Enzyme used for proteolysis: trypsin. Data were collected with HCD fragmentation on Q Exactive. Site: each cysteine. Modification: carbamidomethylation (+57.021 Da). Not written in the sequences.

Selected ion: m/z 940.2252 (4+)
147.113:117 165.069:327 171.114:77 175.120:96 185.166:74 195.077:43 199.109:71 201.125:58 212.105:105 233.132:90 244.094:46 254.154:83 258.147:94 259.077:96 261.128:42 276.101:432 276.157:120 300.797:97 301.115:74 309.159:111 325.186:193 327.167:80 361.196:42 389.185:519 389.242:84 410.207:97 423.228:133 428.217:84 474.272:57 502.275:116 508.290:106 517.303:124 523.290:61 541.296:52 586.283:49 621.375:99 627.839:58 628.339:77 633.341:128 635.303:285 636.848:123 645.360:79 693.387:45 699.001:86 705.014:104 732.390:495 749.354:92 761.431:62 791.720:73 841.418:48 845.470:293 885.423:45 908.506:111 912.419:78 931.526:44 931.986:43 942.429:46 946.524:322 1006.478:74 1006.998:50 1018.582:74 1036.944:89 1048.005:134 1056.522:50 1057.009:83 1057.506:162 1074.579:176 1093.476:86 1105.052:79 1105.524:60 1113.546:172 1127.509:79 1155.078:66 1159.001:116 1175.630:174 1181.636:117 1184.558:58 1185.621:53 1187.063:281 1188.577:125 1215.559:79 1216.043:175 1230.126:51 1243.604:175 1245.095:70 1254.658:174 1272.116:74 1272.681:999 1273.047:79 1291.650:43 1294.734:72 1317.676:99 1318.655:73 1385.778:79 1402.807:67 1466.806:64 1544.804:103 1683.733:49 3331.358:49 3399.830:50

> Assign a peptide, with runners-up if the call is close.
VISHAISEHVEDAGVHSGDATLM[Oxidation]LPTQTISQGAIEK (0.99)

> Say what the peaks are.
147.113 (y1); 171.114 (internal-PT-CO); 185.166 (a2); 199.109 (internal-PT); 201.125 (internal-IS); 233.132 (internal-LM[Oxidation]-CO); 244.094 (internal-DAG); 258.147 (y2-H2O); 261.128 (internal-LM[Oxidation]); 276.157 (y2); 309.159 (internal-PTQ-H2O); 327.167 (internal-PTQ); 389.242 (y3); 428.217 (internal-PTQT); 508.290 (b5); 517.303 (y5); 541.296 (internal-PTQTI); 621.375 (b6); 627.839 (y12-H2O^2); 628.339 (y6-NH3); 636.848 (y12^2); 645.360 (y6); 693.387 (y13^2); 705.014 (b21^3); 732.390 (y7); 791.720 (b23^3); 841.418 (b16^2); 845.470 (y8); 946.524 (y9); 1006.478 (b20^2); 1048.005 (b21-H2O^2); 1057.009 (b21^2); 1057.506 (b21^2 iso1); 1074.579 (y10); 1113.546 (b22^2); 1175.630 (y11); 1185.621 (y23^2); 1187.063 (b23^2); 1243.604 (b24^2); 1254.658 (y12-H2O); 1272.681 (y12); 1385.778 (y13)

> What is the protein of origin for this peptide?
Carbamoyl-phosphate synthase [ammonia], mitochondrial (Cps1, P07756), residues 1187 to 1222.

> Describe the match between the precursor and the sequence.
By calculation the m/z is 940.2230, which means an error of +2.3 ppm.

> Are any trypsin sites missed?
None were missed.

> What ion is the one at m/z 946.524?
m/z: 946.524 | Ion: y9 | Description: the last 9 residues (TISQGAIEK), charge 1+